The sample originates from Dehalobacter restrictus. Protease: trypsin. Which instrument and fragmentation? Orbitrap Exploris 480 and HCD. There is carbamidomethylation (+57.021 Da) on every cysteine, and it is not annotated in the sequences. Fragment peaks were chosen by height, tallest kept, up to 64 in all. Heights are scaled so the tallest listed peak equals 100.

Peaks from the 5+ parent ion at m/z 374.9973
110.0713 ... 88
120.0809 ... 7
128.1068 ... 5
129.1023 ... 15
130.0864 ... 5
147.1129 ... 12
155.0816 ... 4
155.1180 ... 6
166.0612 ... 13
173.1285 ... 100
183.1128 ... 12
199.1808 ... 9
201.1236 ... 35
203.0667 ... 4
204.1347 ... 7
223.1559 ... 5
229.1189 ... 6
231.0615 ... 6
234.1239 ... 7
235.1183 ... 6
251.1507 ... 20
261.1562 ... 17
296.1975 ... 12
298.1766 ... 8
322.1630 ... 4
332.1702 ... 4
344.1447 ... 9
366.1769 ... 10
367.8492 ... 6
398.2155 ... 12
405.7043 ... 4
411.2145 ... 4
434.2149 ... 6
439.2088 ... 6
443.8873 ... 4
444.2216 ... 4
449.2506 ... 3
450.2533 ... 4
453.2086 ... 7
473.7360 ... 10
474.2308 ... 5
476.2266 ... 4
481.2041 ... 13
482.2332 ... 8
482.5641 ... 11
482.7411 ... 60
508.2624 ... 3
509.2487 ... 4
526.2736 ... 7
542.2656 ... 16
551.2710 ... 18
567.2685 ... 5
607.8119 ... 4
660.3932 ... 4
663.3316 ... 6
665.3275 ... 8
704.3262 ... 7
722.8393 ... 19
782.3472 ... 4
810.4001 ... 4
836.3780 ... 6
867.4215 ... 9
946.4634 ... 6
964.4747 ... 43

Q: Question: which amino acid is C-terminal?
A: That is lysine (K).

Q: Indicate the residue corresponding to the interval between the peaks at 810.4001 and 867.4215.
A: Spacing 57.0214 -> glycine (G), residue mass 57.0215.

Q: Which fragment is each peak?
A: a2 at 173.1285 | immonium H at 110.0713 | y9 2+ at 482.7411 | y9 at 964.4747 | b2 at 201.1236 | IH internal at 251.1507 | y13 2+ at 722.8393 | y10 2+ at 551.2710 | y3 at 261.1562 | y1-H2O at 129.1023 | DDIH internal at 481.2041 | y1 at 147.1129 | b2-H2O at 183.1128 | y4 at 398.2155 | b3-H2O at 296.1975 | y13 3+ M+1 at 482.5641 | DIH internal at 366.1769 | y8 at 867.4215 | LDD internal at 344.1447 | y12 2+ at 665.3275 | y13 3+ at 482.2332 | y5 at 526.2736 | PGFHQH internal at 704.3262 | immonium F at 120.0809 | y2 at 204.1347 | y6 at 663.3316 | y10 3+ at 367.8492 | HPGF internal at 439.2088 | LD internal at 229.1189 | HP internal at 235.1183 | y8 2+ at 434.2149 | DD internal at 231.0615 | y9-NH3 2+ at 474.2308 | y1-NH3 at 130.0864 | PGFHQ internal at 567.2685 | IH-CO internal at 223.1559 | y6 2+ at 332.1702 | y5-NH3 at 509.2487 | y11 2+ at 607.8119 | DD-CO internal at 203.0667 | y12 3+ M+1 at 444.2216 | PG internal at 155.0816 | y7 at 810.4001 | y12 3+ at 443.8873 | y7 2+ at 405.7043 | y9 3+ at 322.1630

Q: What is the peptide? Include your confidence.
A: LSLLDDIHPGFHQHGGK (confidence 99%)

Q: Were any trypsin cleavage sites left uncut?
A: It has none.